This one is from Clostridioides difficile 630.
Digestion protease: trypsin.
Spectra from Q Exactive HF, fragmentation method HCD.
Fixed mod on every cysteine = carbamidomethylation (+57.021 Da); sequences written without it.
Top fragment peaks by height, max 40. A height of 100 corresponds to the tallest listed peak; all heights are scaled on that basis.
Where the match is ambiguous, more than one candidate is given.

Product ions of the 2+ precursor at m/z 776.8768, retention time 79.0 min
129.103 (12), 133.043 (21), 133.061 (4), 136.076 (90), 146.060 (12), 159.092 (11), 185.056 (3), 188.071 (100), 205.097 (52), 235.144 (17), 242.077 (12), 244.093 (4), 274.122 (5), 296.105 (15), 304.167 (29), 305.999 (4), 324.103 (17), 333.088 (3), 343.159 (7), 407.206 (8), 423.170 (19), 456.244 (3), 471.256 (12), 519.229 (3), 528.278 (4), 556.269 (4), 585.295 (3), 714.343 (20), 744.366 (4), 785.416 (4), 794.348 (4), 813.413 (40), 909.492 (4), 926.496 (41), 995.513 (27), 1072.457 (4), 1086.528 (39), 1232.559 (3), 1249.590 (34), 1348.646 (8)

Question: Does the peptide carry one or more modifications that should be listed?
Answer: No modifications to list.

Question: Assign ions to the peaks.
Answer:
133.043,Imm-C(cam)
136.076,Imm-Y
159.092,Imm-W
205.097,y1
244.093,internal EN
274.122,internal IC
296.105,internal CY-CO
304.167,y2
324.103,internal CY
343.159,internal ENV
407.206,b8^2
423.170,internal CYV
471.256,b4
528.278,b5
585.295,b6
714.343,b7
785.416,a8
813.413,b8
926.496,b9
1086.528,b10
1232.559,b11-NH3
1249.590,b11
1348.646,b12

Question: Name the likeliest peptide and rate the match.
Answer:
1. KENVGGEVICYVW (99%)

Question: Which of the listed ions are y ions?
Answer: y1 and y2.